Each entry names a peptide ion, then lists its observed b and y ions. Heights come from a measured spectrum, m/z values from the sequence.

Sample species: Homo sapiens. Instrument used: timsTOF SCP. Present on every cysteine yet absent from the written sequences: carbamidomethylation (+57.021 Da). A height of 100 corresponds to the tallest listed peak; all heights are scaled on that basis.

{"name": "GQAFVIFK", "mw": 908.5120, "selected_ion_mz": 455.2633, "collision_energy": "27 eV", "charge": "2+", "mz_values": [257.1244, 294.1812, 407.2653, 506.3337, 653.4021, 724.4392], "intensity_values": [63, 64, 91, 93, 100, 93], "ion": ["b3", "y2", "y3", "y4", "y5", "y6"]}

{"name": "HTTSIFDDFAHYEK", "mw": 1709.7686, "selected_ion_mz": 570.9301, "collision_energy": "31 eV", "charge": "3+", "mz_values": [239.1139, 276.1554, 288.6425, 324.1610, 340.1616, 397.6952, 427.1936, 439.2187, 455.2087, 512.7222, 532.7378, 540.2776, 576.2776, 586.2563, 636.7858, 642.7984, 647.3148, 686.3144, 687.3461, 718.3175, 782.8388, 787.3621, 794.3832, 802.3730, 909.4101, 917.4000, 1024.4370, 1171.5055, 1284.5895, 1371.6216], "intensity_values": [4, 34, 48, 3, 8, 53, 83, 60, 41, 41, 44, 76, 100, 94, 34, 34, 34, 35, 26, 25, 41, 31, 40, 21, 16, 40, 47, 22, 20, 23], "ion": ["b2", "y2", "y4++", "y5++", "b3", "y6++", "b4", "y3", "y7++", "y8++", "b9++", "b5", "y4", "y9++", "b11++", "y10++", "y5", "y11++", "b6", "b12++", "b13++", "y13++", "y6", "b7", "y7", "b8", "y8", "y9", "y10", "y11"]}

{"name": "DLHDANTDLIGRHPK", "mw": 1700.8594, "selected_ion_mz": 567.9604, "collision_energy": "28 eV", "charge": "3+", "mz_values": [229.1183, 244.1656, 354.2192, 366.1772, 381.2245, 410.7612, 481.2041, 518.7985, 537.3256, 552.2413, 594.3470, 611.3386, 661.3284, 666.2842, 668.8521, 707.4311, 729.8578, 737.3815, 767.3318, 778.3842, 820.5152, 882.3588, 935.5421, 995.4429, 1036.5898], "intensity_values": [74, 68, 67, 82, 39, 96, 50, 78, 41, 99, 73, 39, 100, 68, 75, 59, 95, 80, 51, 52, 46, 43, 35, 53, 30], "ion": ["b2", "y2", "y6++", "b3", "y3", "y7++", "b4", "y9++", "y4", "b5", "y5", "y11++", "b12++", "b6", "y12++", "y6", "b13++", "y13++", "b7", "b14++", "y7", "b8", "y8", "b9", "y9"]}

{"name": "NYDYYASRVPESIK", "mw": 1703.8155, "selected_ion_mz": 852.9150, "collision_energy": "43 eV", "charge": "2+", "mz_values": [260.1969, 278.1135, 347.2289, 393.1405, 476.2715, 556.2038, 573.3243, 672.3926, 719.2672, 790.3043, 828.4938, 877.3363, 915.5258, 986.5629, 1033.4374, 1132.5059, 1149.6262, 1312.6896, 1358.6012, 1427.7166], "intensity_values": [20, 4, 67, 100, 66, 41, 55, 35, 70, 16, 52, 27, 20, 58, 14, 26, 30, 5, 12, 21], "ion": ["y2", "b2", "y3", "b3", "y4", "b4", "y5", "y6", "b5", "b6", "y7", "b7", "y8", "y9", "b8", "b9", "y10", "y11", "b11", "y12"]}

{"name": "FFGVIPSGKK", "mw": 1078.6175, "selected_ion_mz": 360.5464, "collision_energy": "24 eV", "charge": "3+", "mz_values": [352.1656, 419.2613, 516.3140, 629.3981, 785.4880], "intensity_values": [100, 83, 91, 38, 60], "ion": ["b3", "y4", "y5", "y6", "y8"]}

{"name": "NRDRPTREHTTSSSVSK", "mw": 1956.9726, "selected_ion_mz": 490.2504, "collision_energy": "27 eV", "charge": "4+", "mz_values": [234.1448, 333.2133, 386.1783, 420.2453, 507.2773, 513.2654, 531.7567, 542.2794, 594.3093, 695.3570, 708.8575, 726.3585, 813.3906, 862.9248], "intensity_values": [44, 67, 81, 63, 61, 85, 29, 100, 36, 9, 67, 49, 58, 91], "ion": ["y2", "y3", "b3", "y4", "y5", "b8++", "y10++", "b4", "y6", "y7", "y13++", "b12++", "b14++", "b15++"]}

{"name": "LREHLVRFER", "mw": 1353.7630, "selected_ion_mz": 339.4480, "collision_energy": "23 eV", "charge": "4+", "mz_values": [304.1692, 353.7034, 399.2350, 410.2454, 536.2939, 649.3780], "intensity_values": [100, 90, 50, 89, 68, 40], "ion": ["y4++", "y5++", "b3", "y6++", "b4", "b5"]}

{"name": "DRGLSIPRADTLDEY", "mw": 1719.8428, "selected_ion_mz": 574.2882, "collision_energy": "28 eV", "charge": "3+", "mz_values": [272.1353, 426.1507, 442.2408, 448.2591, 483.7776, 529.2729, 541.2911, 591.8149, 640.2825, 642.3569, 648.3569, 696.8539, 705.8704, 739.4097, 770.3917], "intensity_values": [30, 48, 34, 64, 22, 44, 48, 47, 20, 4, 71, 43, 92, 30, 100], "ion": ["b2", "y3", "b4", "b8++", "b9++", "b5", "b10++", "b11++", "y5", "b6", "b12++", "y12++", "b13++", "b7", "b14++"]}

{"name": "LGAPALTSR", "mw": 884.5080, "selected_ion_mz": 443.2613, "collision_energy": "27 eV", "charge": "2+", "mz_values": [242.1499, 262.1510, 363.1987, 410.2398, 476.2827, 547.3198, 644.3726, 715.4097, 772.4312], "intensity_values": [3, 18, 30, 13, 96, 62, 100, 19, 27], "ion": ["b3", "y2", "y3", "b5", "y4", "y5", "y6", "y7", "y8"]}

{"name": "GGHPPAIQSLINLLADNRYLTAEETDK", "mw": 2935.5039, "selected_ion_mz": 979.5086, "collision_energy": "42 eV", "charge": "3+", "mz_values": [492.2300, 517.2518, 621.2726, 670.3281, 692.3098, 1343.2084], "intensity_values": [66, 55, 50, 100, 95, 70], "ion": ["y4", "b6", "y5", "y11++", "y6", "y24++"]}

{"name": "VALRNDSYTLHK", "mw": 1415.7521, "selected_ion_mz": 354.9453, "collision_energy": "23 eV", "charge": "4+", "mz_values": [284.1717, 397.2558, 498.3035, 623.8306, 669.3679], "intensity_values": [51, 46, 100, 54, 49], "ion": ["y2", "y3", "y4", "y10++", "b6"]}